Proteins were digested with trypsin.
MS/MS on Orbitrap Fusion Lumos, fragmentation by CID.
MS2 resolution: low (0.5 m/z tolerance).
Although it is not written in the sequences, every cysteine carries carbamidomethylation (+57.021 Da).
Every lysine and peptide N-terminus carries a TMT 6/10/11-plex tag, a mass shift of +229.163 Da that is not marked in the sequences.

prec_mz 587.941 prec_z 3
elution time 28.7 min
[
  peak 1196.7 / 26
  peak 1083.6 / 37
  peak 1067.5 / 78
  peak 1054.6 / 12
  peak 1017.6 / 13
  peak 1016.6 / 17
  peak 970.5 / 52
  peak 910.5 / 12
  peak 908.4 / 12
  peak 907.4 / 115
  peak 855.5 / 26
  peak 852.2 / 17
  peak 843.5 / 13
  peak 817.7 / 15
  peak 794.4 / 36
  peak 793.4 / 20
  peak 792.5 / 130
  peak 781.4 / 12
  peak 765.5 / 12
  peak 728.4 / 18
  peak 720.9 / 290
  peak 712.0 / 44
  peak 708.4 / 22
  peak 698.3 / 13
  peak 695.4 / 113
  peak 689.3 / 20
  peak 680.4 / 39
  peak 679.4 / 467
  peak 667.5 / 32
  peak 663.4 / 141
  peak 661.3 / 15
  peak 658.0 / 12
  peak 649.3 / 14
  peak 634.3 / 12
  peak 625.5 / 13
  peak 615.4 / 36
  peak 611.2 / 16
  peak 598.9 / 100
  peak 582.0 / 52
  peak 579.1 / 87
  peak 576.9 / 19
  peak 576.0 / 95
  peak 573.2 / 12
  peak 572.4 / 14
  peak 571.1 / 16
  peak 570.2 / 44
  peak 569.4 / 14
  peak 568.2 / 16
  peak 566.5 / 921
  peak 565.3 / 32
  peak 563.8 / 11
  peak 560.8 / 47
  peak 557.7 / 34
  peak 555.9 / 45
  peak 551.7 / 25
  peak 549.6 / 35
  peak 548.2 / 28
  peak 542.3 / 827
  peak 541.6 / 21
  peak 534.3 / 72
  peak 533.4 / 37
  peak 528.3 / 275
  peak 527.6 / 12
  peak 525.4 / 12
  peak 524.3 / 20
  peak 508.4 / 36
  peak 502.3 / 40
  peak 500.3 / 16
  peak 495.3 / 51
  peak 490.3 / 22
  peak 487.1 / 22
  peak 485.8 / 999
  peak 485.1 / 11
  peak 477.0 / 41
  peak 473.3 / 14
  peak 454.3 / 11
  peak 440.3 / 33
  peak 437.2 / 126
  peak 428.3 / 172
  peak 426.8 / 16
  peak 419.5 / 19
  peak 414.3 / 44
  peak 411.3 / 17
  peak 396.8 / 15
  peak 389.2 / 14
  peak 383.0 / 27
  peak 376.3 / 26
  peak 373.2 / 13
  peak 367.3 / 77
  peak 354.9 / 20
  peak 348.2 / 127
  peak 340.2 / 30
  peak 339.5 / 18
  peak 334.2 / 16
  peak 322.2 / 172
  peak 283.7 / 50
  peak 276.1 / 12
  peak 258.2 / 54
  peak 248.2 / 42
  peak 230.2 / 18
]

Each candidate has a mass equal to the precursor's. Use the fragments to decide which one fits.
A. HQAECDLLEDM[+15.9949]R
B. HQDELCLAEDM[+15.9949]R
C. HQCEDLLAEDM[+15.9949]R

HQAECDLLEDM[+15.9949]R, listed as A. Count of matched b and y ions: 30 for A, 19 for B and 15 for C.

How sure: 0.99
Explained peaks:
ion	m/z
b6^2+	485.8
b3	566.5
b7^2+	542.3
y5	679.4
b10^2+	720.9
y2	322.2
b5^2+	428.3
b9^2+	663.4
y6	792.5
b4^2+	348.2
y3	437.2
y7	907.4
b4	695.4
b8^2+ or y9^2+	598.9
y8	1067.5
b1	367.3
y8^2+	534.3
b6	970.5
b2	495.3
b2^2+	248.2
y5 iso1	680.4
b7	1083.6
b11^2+	794.4
a4	667.5
y5^2+	340.2
y4-H2O	548.2
b5	855.5
b8	1196.7
y6 iso1	793.4
y7 iso1	908.4